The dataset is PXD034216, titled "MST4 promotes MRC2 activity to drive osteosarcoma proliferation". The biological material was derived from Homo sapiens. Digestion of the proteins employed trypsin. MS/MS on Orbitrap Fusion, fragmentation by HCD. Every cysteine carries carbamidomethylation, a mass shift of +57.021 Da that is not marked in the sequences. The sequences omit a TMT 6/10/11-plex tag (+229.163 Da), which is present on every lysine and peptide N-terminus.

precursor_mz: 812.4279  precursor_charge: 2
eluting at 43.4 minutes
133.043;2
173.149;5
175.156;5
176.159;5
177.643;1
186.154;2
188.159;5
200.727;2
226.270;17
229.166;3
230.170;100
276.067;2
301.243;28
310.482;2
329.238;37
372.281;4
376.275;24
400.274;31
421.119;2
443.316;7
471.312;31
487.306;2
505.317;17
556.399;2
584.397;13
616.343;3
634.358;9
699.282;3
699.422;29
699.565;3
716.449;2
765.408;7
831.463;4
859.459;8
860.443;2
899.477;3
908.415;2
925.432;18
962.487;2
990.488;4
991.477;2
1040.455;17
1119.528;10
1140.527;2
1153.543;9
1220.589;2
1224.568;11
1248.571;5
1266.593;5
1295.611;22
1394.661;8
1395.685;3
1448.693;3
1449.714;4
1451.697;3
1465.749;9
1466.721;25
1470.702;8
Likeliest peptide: VAALDCMEEK
How sure: 99%
Alternative assignments: none
PTMs: only the fixed ones; Formula: C63[13C]8H120N14[15N]2O22S2; Calculated mass: 1622.8414 Da; Error: -0.1 ppm; Matched intensity: 78%; Bonds covered: 9 of 9; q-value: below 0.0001; From protein: Sulfhydryl oxidase 2 (QSOX2, Q6ZRP7); Position in protein: 117-126; Species: Homo sapiens; Measured neutral mass: 1622.841 Da; Order not shown by the fragments: none
Annotated peaks: immonium C(cam) at 133.043, intact tag at 230.170, internal DC at 276.067, a1 at 301.243, b1 at 329.238, a2 at 372.281, y1 at 376.275, b2 at 400.274, internal CME at 421.119, a3 at 443.316, b3 at 471.312, y2-H2O at 487.306, y2 at 505.317, a4 at 556.399, b4 at 584.397, y3-H2O at 616.343, y3 at 634.358, b5 at 699.422, y4 at 765.408, a6 at 831.463, b6 at 859.459, y5-NH3 at 908.415, y5 at 925.432, b7 at 990.488, y6 at 1040.455, b8 at 1119.528, y7 at 1153.543, a9 at 1220.589, y8 at 1224.568, b9 at 1248.571, y9 at 1295.611